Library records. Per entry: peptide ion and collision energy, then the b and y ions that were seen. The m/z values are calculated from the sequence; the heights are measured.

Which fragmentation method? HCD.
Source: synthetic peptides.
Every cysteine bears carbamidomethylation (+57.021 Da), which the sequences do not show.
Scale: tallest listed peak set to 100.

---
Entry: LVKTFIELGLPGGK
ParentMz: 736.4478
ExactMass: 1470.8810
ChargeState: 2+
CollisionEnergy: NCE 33
peaks:
  147.11: 4  # y_1
  204.13: 5  # y_2
  213.16: 6  # b_2
  261.16: 8  # y_3
  341.25: 4  # b_3
  358.21: 100  # y_4
  442.30: 9  # b_4
  471.29: 6  # y_5
  528.31: 16  # y_6
  589.37: 4  # b_5
  630.37: 25  # y_12^2
  641.40: 11  # y_7
  679.91: 3  # y_13^2
  702.45: 2  # b_6
  770.44: 14  # y_8
  831.50: 1  # b_7
  883.52: 12  # y_9
  944.58: 1  # b_8
  1001.60: 3  # b_9
  1030.59: 19  # y_10
  1114.69: 4  # b_10
  1131.64: 21  # y_11
  1259.74: 7  # y_12

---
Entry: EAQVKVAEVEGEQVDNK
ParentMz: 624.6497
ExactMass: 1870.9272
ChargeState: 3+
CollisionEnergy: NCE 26
peaks:
  147.11: 7  # y_1
  201.09: 9  # b_2
  261.16: 21  # y_2
  302.16: 3  # y_5^2
  329.15: 10  # b_3
  376.18: 26  # y_3
  395.19: 7  # y_7^2
  459.71: 5  # y_8^2
  475.25: 23  # y_4
  477.77: 3  # b_9^2
  509.25: 9  # y_9^2
  542.29: 2  # b_10^2
  603.31: 26  # y_5
  609.29: 2  # y_11^2
  655.38: 8  # b_6
  722.87: 11  # y_13^2
  726.41: 6  # b_7
  732.35: 15  # y_6
  772.40: 15  # y_14^2
  789.37: 100  # y_7
  836.43: 11  # y_15^2
  855.46: 34  # b_8
  918.42: 58  # y_8
  954.53: 13  # b_9
  1017.48: 12  # y_9
  1140.59: 2  # b_11

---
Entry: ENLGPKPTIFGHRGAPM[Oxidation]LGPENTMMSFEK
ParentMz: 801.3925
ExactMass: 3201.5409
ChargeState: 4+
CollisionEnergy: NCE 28
peaks:
  147.11: 26  # y_1
  244.09: 26  # b_2
  357.18: 8  # b_3
  423.22: 15  # y_3
  510.26: 34  # y_4
  511.25: 13  # b_5
  525.95: 37  # b_15^3
  558.30: 16  # b_16^3
  607.31: 100  # b_17^3
  635.78: 14  # y_11^2
  641.30: 39  # y_5
  645.01: 13  # b_18^3
  664.02: 36  # b_19^3
  739.38: 18  # b_21^3
  772.34: 42  # y_6
  788.42: 92  # b_15^2
  836.95: 9  # b_16^2
  837.45: 17  # b_8
  873.38: 38  # y_7
  910.47: 97  # b_17^2
  930.46: 13  # y_25^3
  967.01: 25  # b_18^2
  987.43: 55  # y_8
  995.52: 91  # b_19^2
  1116.47: 20  # y_9
  1213.52: 81  # y_10
  1270.54: 30  # y_11

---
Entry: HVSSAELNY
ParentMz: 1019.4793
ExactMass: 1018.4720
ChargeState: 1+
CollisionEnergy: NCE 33
peaks:
  237.13: 100  # b_2
  296.12: 9  # y_2
  324.17: 21  # b_3
  409.21: 5  # y_3
  411.20: 13  # b_4
  482.24: 27  # b_5
  611.28: 81  # b_6
  724.36: 46  # b_7
  838.41: 26  # b_8

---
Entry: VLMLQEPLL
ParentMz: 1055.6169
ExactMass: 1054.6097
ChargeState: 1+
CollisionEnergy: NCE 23
peaks:
  213.16: 1  # b_2
  245.19: 2  # y_2
  342.24: 12  # y_3
  344.20: 5  # b_3
  457.28: 6  # b_4
  471.28: 12  # y_4
  585.34: 14  # b_5
  599.34: 9  # y_5
  712.42: 6  # y_6
  714.39: 100  # b_6
  811.44: 6  # b_7
  843.46: 6  # y_7
  924.52: 18  # b_8

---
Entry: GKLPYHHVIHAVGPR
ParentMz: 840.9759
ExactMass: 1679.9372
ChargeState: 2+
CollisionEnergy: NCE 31
peaks:
  186.12: 11  # b_2
  299.21: 4  # b_3
  329.19: 9  # y_3
  428.26: 3  # y_4
  493.29: 6  # y_9^2
  499.30: 5  # y_5
  559.32: 4  # b_5
  561.82: 19  # y_10^2
  636.36: 12  # y_6
  691.88: 100  # y_12^2
  696.38: 11  # b_6
  748.42: 29  # y_13^2
  749.44: 14  # y_7
  833.44: 7  # b_7
  848.51: 20  # y_8
  985.57: 33  # y_9
  1045.59: 4  # b_9
  1122.63: 11  # y_10
  1285.69: 4  # y_11
  1382.74: 17  # y_12

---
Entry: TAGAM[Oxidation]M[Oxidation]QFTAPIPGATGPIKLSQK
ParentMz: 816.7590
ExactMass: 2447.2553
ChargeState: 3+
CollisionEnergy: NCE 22
peaks:
  147.11: 2  # y_1
  173.09: 3  # b_2
  230.11: 1  # b_3
  275.17: 1  # y_2
  301.15: 3  # b_4
  362.20: 2  # y_3
  407.26: 1  # y_7^2
  435.77: 2  # y_8^2
  448.19: 4  # b_5
  475.29: 2  # y_4
  486.30: 3  # y_9^2
  521.82: 1  # y_10^2
  595.22: 2  # b_6
  598.85: 100  # y_12^2
  603.38: 1  # y_5
  655.40: 1  # y_13^2
  703.92: 20  # y_14^2
  723.28: 3  # b_7
  739.44: 9  # y_15^2
  789.96: 15  # y_16^2
  813.52: 5  # y_7
  863.50: 12  # y_17^2
  870.35: 5  # b_8
  927.53: 6  # y_18^2
  971.40: 2  # b_9
  971.59: 4  # y_9
  1001.05: 8  # y_19^2
  1042.43: 14  # b_10
  1044.04: 1  # b_21^2
  1074.56: 4  # y_20^2
  1099.65: 2  # y_11
  1138.59: 4  # y_22^2
  1196.70: 23  # y_12
  1252.57: 16  # b_12
  1309.78: 1  # y_13
  1406.84: 1  # y_14

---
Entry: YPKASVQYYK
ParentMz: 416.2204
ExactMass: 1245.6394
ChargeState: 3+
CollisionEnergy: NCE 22
peaks:
  147.11: 6  # y_1
  237.12: 1  # y_3^2
  261.12: 1  # b_2
  274.15: 1  # b_5^2
  301.15: 3  # y_4^2
  310.18: 14  # y_2
  323.68: 3  # b_6^2
  350.69: 2  # y_5^2
  387.71: 6  # b_7^2
  389.22: 1  # b_3
  460.26: 1  # b_4
  469.24: 1  # b_8^2
  473.24: 24  # y_3
  493.77: 12  # y_8^2
  542.30: 100  # y_9^2
  547.29: 8  # b_5
  601.30: 20  # y_4
  646.36: 7  # b_6
  700.37: 1  # y_5
  774.41: 2  # b_7
  787.40: 2  # y_6
  858.44: 8  # y_7
  937.48: 2  # b_8
  986.53: 1  # y_8

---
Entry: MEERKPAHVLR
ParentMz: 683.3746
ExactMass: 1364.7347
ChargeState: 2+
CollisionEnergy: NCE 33
peaks:
  175.12: 40  # y_1
  488.81: 26  # y_8^2
  490.24: 6  # b_8^2
  539.78: 13  # b_9^2
  546.23: 8  # b_4
  553.33: 100  # y_9^2
  596.32: 7  # b_10^2
  692.42: 25  # y_6
  820.52: 16  # y_7
  1191.63: 13  # b_10

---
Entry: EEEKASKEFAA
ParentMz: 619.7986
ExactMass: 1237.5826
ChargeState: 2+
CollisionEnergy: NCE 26
peaks:
  161.09: 38  # y_2
  259.09: 47  # b_2
  308.16: 30  # y_3
  388.14: 22  # b_3
  426.23: 17  # y_8^2
  466.22: 11  # b_8^2
  490.76: 90  # y_9^2
  516.23: 8  # b_4
  539.76: 50  # b_9^2
  555.28: 35  # y_10^2
  565.30: 18  # y_5
  575.27: 70  # b_10^2
  587.27: 20  # b_5
  652.33: 45  # y_6
  674.30: 19  # b_6
  723.37: 100  # y_7
  802.39: 20  # b_7
  851.46: 46  # y_8
  931.44: 31  # b_8
  980.50: 35  # y_9
  1078.51: 33  # b_9